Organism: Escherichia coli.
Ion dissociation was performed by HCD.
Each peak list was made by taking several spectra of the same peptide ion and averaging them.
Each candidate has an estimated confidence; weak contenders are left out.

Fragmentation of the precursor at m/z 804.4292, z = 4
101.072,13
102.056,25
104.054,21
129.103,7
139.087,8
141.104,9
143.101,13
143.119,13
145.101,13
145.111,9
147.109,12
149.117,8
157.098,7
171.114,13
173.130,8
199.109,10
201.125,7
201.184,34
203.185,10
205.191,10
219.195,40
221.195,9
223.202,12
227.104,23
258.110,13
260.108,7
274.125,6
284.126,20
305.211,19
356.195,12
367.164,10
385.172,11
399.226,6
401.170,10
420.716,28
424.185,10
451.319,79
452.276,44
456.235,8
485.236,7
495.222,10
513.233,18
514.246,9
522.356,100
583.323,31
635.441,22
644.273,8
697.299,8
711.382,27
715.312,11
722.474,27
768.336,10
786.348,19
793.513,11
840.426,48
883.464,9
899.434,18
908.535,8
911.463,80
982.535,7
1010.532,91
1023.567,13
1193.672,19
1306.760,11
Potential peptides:
- [iTRAQ8plex]-FMQEAVPEGTGAMAAIIGLDDASIAK[iTRAQ8plex]: very high
PTMs: an iTRAQ 8-plex tag on the N-terminus and an iTRAQ 8-plex tag on K26; Formula: C127[13C]14H232N34[15N]2O44S2; Calculated mass: 3213.6875 Da; Matched intensity: 67%; Source protein: Malonyl CoA-acyl carrier protein transacylase (fabD, P0AAI9); Residues: 120-145; Protein's organism: Escherichia coli; Order taken from the database: F1-M2, P7-I16, G18-L19
Peaks accounted for: 101.07: immonium Q | 102.06: immonium E | 104.05: immonium M | 143.12: int. AV-CO | 171.11: int. AV | 173.13: int. SI-CO | 199.11: int. PE-CO | 201.13: int. SI | 227.10: int. PE | 258.11: int. QE | 260.11: int. MQ | 274.13: int. AMA | 284.13: int. PEG | 305.21: intact tag | 385.17: int. PEGT | 399.23: int. IGLD | 401.17: int. GLDD | 451.32: y1 | 513.23: int. PEGTGA | 522.36: y2 | 583.32: b2 | 635.44: y3 | 711.38: b3 | 722.47: y4 | 793.51: y5 | 840.43: b4 | 883.46: a5 | 908.54: y6 | 911.46: b5 | 982.54: a6 | 1010.53: b6 | 1023.57: y7 | 1193.67: y9 | 1306.76: y10